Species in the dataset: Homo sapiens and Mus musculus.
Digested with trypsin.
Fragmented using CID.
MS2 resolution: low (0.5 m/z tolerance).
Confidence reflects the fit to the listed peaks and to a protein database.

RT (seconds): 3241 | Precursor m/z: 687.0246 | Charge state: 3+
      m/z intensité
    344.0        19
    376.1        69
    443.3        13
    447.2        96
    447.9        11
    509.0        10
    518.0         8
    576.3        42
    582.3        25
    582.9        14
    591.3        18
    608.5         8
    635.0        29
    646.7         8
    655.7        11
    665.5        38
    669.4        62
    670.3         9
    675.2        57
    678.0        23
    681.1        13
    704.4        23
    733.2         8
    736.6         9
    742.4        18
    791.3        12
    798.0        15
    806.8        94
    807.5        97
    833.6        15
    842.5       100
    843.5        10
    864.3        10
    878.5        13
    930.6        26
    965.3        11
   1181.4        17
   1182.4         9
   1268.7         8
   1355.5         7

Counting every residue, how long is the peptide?
It contains 15 residues.

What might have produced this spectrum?
(tmt)-ASLSFETSESSQEAK(tmt) (almost certain)

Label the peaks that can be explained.
376.1 → y1
447.2 → y2
576.3 → y3
704.4 → y4
791.3 → y5
878.5 → y6
736.6 → y11 2+
864.3 → b6
965.3 → b7
1181.4 → b9
591.3 → b9 2+
1268.7 → b10
635.0 → b10 2+
1355.5 → b11
742.4 → b12 2+
806.8 → b13 2+
842.5 → b14 2+
582.3 → b9-H2O 2+
669.4 → b11-H2O 2+
733.2 → b12-H2O 2+
798.0 → b13-H2O 2+
833.6 → b14-H2O 2+
681.1 → p-H2O 3+
1182.4 → b9 isotope

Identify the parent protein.
Inositol hexakisphosphate kinase 1 (Ip6k1, Q6PD10, Mus musculus), residues 136 to 150.

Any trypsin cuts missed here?
The peptide contains none.

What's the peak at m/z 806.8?
m/z 806.8 is due to b13 2+, that is, the first 13 residues (ASLSFETSESSQE), charge 2+.